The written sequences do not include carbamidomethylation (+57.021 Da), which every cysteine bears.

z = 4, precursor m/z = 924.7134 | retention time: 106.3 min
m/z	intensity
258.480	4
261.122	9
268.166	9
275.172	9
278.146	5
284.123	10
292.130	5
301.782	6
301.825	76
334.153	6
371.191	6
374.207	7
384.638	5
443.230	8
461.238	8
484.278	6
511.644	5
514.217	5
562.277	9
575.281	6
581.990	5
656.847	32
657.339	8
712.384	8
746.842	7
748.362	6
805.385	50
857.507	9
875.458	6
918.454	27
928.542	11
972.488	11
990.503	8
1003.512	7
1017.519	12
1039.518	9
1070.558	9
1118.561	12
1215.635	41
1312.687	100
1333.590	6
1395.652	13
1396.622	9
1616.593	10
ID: VIVN[Deamidated]GVEYQNYDPAVFPYLSNPPTVIGWTADQK
Match probability: 0.80
Neutral mass: 3694.824 Da
Assigned peaks: int PY (261.122), int PAV (268.166), y2 (275.172), int DPA (284.123), int YQ (292.130), int VN[Deamidated]GV (371.191), int PYL (374.207), y4-H2O (443.230), y4 (461.238), b5 (484.278), y5 (562.277), int PYLSN (575.281), y12++ (656.847), b7 (712.384), y6 (748.362), y7 (805.385), b8 (875.458), y8 (918.454), b9 (1003.512), y9 (1017.519), y11 (1215.635), y12 (1312.687), b12 (1395.652)

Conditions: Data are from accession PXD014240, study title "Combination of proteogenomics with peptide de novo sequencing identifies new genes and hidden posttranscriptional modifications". The sample was obtained from Sordaria macrospora. Sample conditions: strain: R19027 (wild type); genotype: wild type; genome: PRJNA391581; material: mycelium; time: 7 days; medium: BMM liquid medium; method: trypsin digestion, pH 8. Digested with trypsin.